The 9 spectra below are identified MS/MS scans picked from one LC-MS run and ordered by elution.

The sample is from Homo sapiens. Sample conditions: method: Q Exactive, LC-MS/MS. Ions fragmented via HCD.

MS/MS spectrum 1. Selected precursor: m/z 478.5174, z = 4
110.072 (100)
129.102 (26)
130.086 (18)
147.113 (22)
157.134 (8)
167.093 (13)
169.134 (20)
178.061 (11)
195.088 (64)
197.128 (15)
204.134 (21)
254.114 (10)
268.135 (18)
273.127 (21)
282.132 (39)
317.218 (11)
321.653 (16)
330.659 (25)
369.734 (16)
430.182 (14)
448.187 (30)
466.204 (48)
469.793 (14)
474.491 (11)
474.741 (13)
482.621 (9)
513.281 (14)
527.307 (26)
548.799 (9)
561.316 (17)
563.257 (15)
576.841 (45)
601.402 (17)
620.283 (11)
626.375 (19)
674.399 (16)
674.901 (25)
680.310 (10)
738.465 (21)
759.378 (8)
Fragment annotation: {"110.072": "H immonium", "195.088": "b2", "466.204": "b5", "576.841": "y11 2+", "282.132": "b6 2+", "527.307": "y10 2+", "129.102": "y1-H2O", "674.901": "y13 2+", "330.659": "b7 2+", "147.113": "y1", "738.465": "y7", "273.127": "b6-H2O 2+", "204.134": "y2", "169.134": "PV-CO internal", "626.375": "y12 2+", "130.086": "y1-NH3", "601.402": "y6", "369.734": "y7 2+", "321.653": "b7-H2O 2+", "563.257": "b6", "197.128": "PV internal", "469.793": "y9 2+", "167.093": "a2", "317.218": "y3", "482.621": "y14 3+", "759.378": "b8"}
Interpretation: GHPSSPPVVDTVHGKVLGK, probability 99%
Error: +1.6 ppm
Protein's organism: Homo sapiens

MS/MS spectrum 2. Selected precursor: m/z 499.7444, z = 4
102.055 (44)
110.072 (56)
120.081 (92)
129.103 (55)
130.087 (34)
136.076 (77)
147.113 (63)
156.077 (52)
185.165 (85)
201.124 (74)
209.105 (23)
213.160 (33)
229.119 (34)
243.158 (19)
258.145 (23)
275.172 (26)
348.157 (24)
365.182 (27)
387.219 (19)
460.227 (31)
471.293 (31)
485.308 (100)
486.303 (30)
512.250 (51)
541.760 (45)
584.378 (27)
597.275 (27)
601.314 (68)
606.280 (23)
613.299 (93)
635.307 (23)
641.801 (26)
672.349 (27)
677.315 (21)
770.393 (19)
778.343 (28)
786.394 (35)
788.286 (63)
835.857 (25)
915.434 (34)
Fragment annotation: {"185.165": "a2", "136.076": "Y immonium", "110.072": "H immonium", "156.077": "y1", "541.760": "y9 2+", "102.055": "E immonium", "213.160": "b2", "460.227": "y8 2+", "778.343": "y14 2+", "597.275": "y10-H2O 2+", "641.801": "y11 2+", "835.857": "y15 2+", "606.280": "y10 2+", "677.315": "y12 2+"}
Interpretation: IVLDSDAAEYGGHQRLDH, probability 99%
Error: +1.9 ppm
Protein's organism: Homo sapiens

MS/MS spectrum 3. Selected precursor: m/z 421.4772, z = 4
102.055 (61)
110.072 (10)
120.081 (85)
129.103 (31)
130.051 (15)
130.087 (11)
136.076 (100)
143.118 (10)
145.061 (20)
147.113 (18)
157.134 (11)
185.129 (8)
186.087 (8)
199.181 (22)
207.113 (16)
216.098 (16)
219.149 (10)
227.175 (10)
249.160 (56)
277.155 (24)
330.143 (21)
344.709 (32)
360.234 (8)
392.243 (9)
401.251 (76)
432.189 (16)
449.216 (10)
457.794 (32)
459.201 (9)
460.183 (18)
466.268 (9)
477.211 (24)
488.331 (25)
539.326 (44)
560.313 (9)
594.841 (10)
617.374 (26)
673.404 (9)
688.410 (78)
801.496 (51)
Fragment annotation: {"136.076": "Y immonium", "120.081": "F immonium", "688.410": "y6", "401.251": "y7 2+", "102.055": "E immonium", "249.160": "YI-CO internal", "801.496": "y7", "539.326": "y9 2+", "457.794": "y8 2+", "344.709": "y6 2+", "129.103": "y1-H2O", "617.374": "y5", "488.331": "y4", "277.155": "YI internal", "477.211": "b5", "199.181": "II-CO internal", "330.143": "b4", "145.061": "b2", "460.183": "b5-NH3", "147.113": "y1", "216.098": "b3", "157.134": "IA-CO internal", "130.087": "y1-NH3", "594.841": "y10-H2O 2+", "449.216": "a5", "227.175": "II internal", "392.243": "y7-H2O 2+", "459.201": "b5-H2O", "186.087": "AN internal", "185.129": "IA internal", "360.234": "y3"}
Interpretation: SGANFEYIIAEKRGK, probability 99%
Error: +0.5 ppm
Protein's organism: Homo sapiens

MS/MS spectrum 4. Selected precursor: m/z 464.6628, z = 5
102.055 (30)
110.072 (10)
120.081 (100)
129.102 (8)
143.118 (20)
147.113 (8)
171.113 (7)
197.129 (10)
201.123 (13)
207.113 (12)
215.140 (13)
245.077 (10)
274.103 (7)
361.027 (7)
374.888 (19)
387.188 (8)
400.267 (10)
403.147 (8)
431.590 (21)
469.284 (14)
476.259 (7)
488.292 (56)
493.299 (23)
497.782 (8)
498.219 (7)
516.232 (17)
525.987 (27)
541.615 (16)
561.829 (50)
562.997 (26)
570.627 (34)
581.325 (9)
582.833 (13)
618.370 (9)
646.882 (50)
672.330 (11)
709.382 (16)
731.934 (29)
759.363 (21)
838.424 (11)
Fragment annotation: {"488.292": "y14 3+", "561.829": "y10 2+", "646.882": "y12 2+", "102.055": "E immonium", "731.934": "y14 2+", "525.987": "y15 3+", "493.299": "y9 2+", "431.590": "y12 3+", "143.118": "LG-CO internal", "374.888": "y10 3+", "516.232": "b5", "469.284": "y13 3+", "201.123": "b2", "400.267": "y7 2+", "245.077": "DE internal", "110.072": "H immonium", "618.370": "y11 2+", "129.102": "y1-H2O", "403.147": "SADE internal", "147.113": "y1", "387.188": "b4", "274.103": "SAD internal", "498.219": "b5-H2O", "171.113": "LG internal"}
Interpretation: LSADEVELGLGIHGEAGVRRIK, probability 99%
Error: +3.0 ppm
Protein's organism: Homo sapiens

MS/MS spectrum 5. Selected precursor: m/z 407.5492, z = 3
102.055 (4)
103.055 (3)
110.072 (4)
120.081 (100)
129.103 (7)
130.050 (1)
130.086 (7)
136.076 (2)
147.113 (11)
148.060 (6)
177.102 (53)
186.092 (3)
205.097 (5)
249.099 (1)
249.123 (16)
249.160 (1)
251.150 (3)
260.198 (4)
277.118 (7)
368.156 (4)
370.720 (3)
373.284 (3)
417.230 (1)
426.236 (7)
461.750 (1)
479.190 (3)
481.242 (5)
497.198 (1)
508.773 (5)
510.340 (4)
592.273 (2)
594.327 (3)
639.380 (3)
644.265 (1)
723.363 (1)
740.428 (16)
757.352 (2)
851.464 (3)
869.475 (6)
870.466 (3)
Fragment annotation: {"120.081": "F immonium", "177.102": "a2", "249.123": "FE-CO internal", "740.428": "y6", "147.113": "y1", "277.118": "FE internal", "129.103": "y1-H2O", "426.236": "y7-H2O 2+", "130.086": "y1-NH3", "869.475": "y7", "508.773": "y8 2+", "205.097": "b2", "481.242": "TEHL internal", "510.340": "y4", "110.072": "H immonium", "260.198": "y2", "102.055": "E immonium", "368.156": "TEH internal", "373.284": "y3", "639.380": "y5", "251.150": "HL internal", "370.720": "y6 2+", "851.464": "y7-H2O", "497.198": "ETEH internal"}
Interpretation: GFFETEHLLK, probability 99%
Error: +1.7 ppm
Protein's organism: Homo sapiens

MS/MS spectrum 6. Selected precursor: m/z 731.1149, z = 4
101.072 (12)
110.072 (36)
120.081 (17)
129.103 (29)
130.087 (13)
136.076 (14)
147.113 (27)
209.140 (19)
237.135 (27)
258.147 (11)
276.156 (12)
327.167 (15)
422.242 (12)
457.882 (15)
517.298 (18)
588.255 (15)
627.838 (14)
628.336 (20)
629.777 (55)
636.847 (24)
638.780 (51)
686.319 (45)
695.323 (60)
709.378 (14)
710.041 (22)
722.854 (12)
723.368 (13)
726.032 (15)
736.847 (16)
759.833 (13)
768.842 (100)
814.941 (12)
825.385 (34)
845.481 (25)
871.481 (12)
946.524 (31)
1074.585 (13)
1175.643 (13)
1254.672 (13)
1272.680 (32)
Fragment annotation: {"768.842": "b15 2+", "695.323": "b14 2+", "629.777": "b13-H2O 2+", "638.780": "b13 2+", "686.319": "b14-H2O 2+", "110.072": "H immonium", "825.385": "b16 2+", "1272.680": "y12", "946.524": "y9", "129.103": "y1-H2O", "237.135": "b2", "147.113": "y1", "845.481": "y8", "636.847": "y12 2+", "628.336": "y6-NH3", "209.140": "a2", "517.298": "y5", "588.255": "b12 2+", "327.167": "PTQ internal", "627.838": "y12-H2O 2+", "759.833": "b15-H2O 2+", "1074.585": "y10", "130.087": "y1-NH3", "1254.672": "y12-H2O", "101.072": "Q immonium", "276.156": "y2", "258.147": "y2-H2O"}
Interpretation: HVEDAGVHSGDATLM[Oxidation]LPTQTISQGAIEK, probability 90%
Error: +2.3 ppm
Protein's organism: Homo sapiens

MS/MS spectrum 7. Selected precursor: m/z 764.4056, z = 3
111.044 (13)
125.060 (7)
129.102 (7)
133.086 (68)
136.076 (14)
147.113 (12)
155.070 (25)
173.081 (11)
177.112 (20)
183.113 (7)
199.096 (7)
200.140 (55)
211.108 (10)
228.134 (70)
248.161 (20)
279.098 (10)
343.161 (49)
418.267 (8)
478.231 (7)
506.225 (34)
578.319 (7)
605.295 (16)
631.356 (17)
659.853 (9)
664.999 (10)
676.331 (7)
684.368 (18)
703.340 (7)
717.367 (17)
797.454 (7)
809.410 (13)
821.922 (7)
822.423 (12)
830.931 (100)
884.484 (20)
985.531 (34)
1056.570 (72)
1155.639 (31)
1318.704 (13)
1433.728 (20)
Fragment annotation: {"830.931": "y15 2+", "1056.570": "y10", "228.134": "NL internal", "200.140": "NL-CO internal", "343.161": "NLD internal", "985.531": "y9", "506.225": "NLDY internal", "1155.639": "y11", "248.161": "y2", "884.484": "y8", "1433.728": "y13", "684.368": "y6", "717.367": "y13 2+", "136.076": "Y immonium", "1318.704": "y12", "822.423": "y15-NH3 2+", "147.113": "y1", "279.098": "DY internal", "659.853": "y12 2+", "418.267": "y4", "821.922": "y15-H2O 2+", "797.454": "y7", "578.319": "y11 2+", "129.102": "y1-H2O"}
Interpretation: [Carbamyl]-SGLTTKNLDYVATSIHEAVTK, probability 95%
Error: +6.3 ppm
Protein's organism: Homo sapiens

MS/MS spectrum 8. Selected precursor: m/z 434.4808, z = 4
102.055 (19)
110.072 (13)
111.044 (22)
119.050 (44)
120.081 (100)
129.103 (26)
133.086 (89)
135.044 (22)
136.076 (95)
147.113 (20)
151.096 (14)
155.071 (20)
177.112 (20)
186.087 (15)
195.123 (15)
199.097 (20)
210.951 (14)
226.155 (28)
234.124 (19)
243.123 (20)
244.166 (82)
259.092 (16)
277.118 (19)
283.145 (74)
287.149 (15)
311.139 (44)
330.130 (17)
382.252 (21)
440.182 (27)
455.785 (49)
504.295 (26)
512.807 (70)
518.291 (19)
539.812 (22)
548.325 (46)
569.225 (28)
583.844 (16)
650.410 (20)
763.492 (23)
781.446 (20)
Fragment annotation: {"120.081": "F immonium", "136.076": "Y immonium", "244.166": "y2", "283.145": "a2", "512.807": "y8 2+", "455.785": "y7 2+", "548.325": "y9 2+", "311.139": "b2", "569.225": "b4", "226.155": "y2-H2O", "440.182": "b3", "129.103": "y1-H2O", "504.295": "y8-NH3 2+", "763.492": "y6", "539.812": "y9-NH3 2+", "382.252": "y6 2+", "147.113": "y1", "650.410": "y5", "102.055": "E immonium", "277.118": "FE internal", "330.130": "EEA internal", "259.092": "EE internal", "583.844": "y10 2+", "186.087": "AN internal", "110.072": "H immonium"}
Interpretation: YFEEAANFLLRHPK, probability 99%
Error: +3.0 ppm
Protein's organism: Homo sapiens

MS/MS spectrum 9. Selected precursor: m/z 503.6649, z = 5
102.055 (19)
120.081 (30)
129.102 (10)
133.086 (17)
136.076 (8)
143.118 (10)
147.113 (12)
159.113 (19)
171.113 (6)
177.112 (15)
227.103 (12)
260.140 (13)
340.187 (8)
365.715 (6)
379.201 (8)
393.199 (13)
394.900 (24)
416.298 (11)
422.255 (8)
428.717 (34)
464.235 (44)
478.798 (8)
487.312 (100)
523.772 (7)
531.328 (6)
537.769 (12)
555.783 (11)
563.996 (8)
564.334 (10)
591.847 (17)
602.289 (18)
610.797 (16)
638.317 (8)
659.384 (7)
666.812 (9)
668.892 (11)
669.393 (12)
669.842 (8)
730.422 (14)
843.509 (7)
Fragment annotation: {"464.235": "b9 2+", "428.717": "b8 2+", "120.081": "F immonium", "394.900": "y10 3+", "102.055": "E immonium", "602.289": "b11 2+", "591.847": "y10 2+", "730.422": "y6", "393.199": "b7 2+", "537.769": "b10 2+", "227.103": "EP internal", "147.113": "y1", "416.298": "y3", "129.102": "y1-H2O", "666.812": "b12 2+", "340.187": "PEL internal", "638.317": "b6", "422.255": "y7 2+", "478.798": "y8 2+", "843.509": "y7", "659.384": "y5", "365.715": "y6 2+", "531.328": "y4"}
Interpretation: MVRGGHFAAFEEPELLAQDIRK, probability 99%
Error: +1.3 ppm
Protein's organism: Homo sapiens